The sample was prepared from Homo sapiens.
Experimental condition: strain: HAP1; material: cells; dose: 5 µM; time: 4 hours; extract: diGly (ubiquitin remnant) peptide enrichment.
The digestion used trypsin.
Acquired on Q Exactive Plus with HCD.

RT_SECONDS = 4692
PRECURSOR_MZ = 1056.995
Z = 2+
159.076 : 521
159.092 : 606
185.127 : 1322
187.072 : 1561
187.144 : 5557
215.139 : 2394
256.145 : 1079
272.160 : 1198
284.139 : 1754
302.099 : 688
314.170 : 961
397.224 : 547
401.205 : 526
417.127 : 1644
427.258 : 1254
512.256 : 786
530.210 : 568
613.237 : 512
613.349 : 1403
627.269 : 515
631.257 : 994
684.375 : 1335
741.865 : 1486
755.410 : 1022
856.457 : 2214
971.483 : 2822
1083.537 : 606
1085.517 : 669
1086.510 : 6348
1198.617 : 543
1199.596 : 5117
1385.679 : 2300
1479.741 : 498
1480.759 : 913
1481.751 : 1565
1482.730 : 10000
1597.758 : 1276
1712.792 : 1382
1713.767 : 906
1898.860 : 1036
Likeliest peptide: TLGEDDPWLDDTAAWIER[Label:13C(6)15N(4)] (confidence 0.99)
Intensity explained: 86%
Bonds covered: 15 of 17
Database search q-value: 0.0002
Taxon: Homo sapiens
Annotation:
185.13: y1
314.17: y2
427.26: y3
684.38: y5
755.41: y6
856.46: y7
971.48: y8
1086.51: y9
1199.60: y10
1385.68: y11
1482.73: y12
741.87: y12^2+
1597.76: y13
1712.79: y14
1898.86: y16
215.14: b2
272.16: b3
401.21: b4
631.26: b6
187.14: a2
159.08: internal GE-CO
187.07: internal GE
256.15: internal PW-CO
284.14: internal PW
302.10: internal GED
397.22: internal PWL
417.13: internal GEDD
159.09: immonium W